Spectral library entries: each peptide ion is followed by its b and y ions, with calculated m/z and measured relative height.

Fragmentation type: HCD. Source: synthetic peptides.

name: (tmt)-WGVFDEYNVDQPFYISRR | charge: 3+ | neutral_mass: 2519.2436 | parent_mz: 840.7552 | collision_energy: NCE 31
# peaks
175.1190 13.0% y1
331.2201 1.0% y2
416.2495 8.0% b1
418.2521 2.0% y3
469.7640 13.0% y7 2+
473.2710 3.0% b2
531.3362 2.0% y4
533.7933 100.0% y8 2+
572.3394 12.0% b3
591.3067 6.0% y9 2+
640.8409 2.0% y10 2+
694.3995 2.0% y5
697.8624 2.0% y11 2+
719.4078 8.0% b4
779.3940 13.0% y12 2+
834.4348 33.0% b5
843.9153 26.0% y13 2+
901.4288 2.0% y14 2+
938.5207 10.0% y7
963.4774 25.0% b6
974.9630 3.0% y15 2+
1053.0079 12.0% y17 2+
1066.5792 9.0% y8
1126.5406 10.0% b7
1173.5732 10.0% b17 2+
1181.6062 11.0% y9
1240.5836 12.0% b8
1339.6520 4.0% b9
1454.6790 39.0% b10
1582.7375 5.0% b11
END

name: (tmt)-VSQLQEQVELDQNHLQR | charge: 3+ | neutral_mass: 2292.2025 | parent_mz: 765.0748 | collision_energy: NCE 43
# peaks
175.1190 18.0% y1
303.1775 13.0% y2
329.2386 18.0% b1
416.2707 34.0% b2
544.3292 100.0% b3
553.3205 12.0% y4
657.4133 50.0% b4
667.3634 10.0% y5
785.4719 27.0% b5
795.4220 23.0% y6
910.4490 11.0% y7
914.5145 16.0% b6
1023.5330 9.0% y8
1042.5730 8.0% b7
1152.5756 12.0% y9
1251.6440 4.0% y10
END

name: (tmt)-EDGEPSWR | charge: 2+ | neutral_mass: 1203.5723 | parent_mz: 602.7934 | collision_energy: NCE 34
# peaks
175.1190 41.0% y1
359.2128 14.0% b1
361.1983 6.0% y2
474.2397 51.0% b2
531.2612 8.0% b3
545.2831 91.0% y4
660.3038 100.0% b4
731.3471 45.0% y6
757.3566 3.0% b5
844.3886 23.0% b6
846.3741 10.0% y7
1030.4679 6.0% b7
END